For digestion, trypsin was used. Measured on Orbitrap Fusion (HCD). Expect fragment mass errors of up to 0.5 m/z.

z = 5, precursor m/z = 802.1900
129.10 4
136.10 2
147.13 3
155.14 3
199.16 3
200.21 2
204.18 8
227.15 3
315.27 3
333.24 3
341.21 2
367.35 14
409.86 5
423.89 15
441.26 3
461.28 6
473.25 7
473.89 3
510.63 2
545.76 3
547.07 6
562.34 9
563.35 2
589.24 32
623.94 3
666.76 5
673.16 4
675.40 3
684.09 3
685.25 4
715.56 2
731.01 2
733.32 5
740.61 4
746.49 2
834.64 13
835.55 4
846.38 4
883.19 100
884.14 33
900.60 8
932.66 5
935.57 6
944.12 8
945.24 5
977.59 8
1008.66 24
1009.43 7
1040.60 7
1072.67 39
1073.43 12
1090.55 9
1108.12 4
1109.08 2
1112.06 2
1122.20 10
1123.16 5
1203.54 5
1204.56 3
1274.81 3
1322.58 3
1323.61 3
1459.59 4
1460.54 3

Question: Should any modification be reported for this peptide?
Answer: Yes, the peptide is modified: oxidation on M1.

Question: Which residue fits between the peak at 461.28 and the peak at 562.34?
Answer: The spacing of 101.06 matches threonine (T), whose residue mass is 101.05.

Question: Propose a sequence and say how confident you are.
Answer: M[Oxidation]RHYEIVFMVHPDQSEQVPGMIERYTAAITGAEGK
Estimated probability: 0.99
Other possibilities: -

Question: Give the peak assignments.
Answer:
129.10 → y1-H2O
136.10 → Y immonium
147.13 → y1
204.18 → y2
315.27 → y3-H2O
333.24 → y3
367.35 → b5++
423.89 → b6++
441.26 → b3
461.28 → y5
473.25 → b7++
562.34 → y6
563.35 → y6 iso1
589.24 → y17+++
675.40 → y7
733.32 → b5
740.61 → y14++
746.49 → y8
834.64 → y16++
846.38 → b6
883.19 → y17++
932.66 → y18++
944.12 → b15++
1008.66 → b16++
1072.67 → b17++
1122.20 → b18++
1274.81 → y24++
1322.58 → b10
1323.61 → b10 iso1
1459.59 → b11
1460.54 → b11 iso1

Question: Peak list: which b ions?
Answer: b3, b5, b6, b7, b10, b11, b15, b16, b17 and b18.

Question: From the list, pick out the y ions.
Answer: y1, y2, y3, y5, y6, y7, y8, y14, y16, y17, y18 and y24.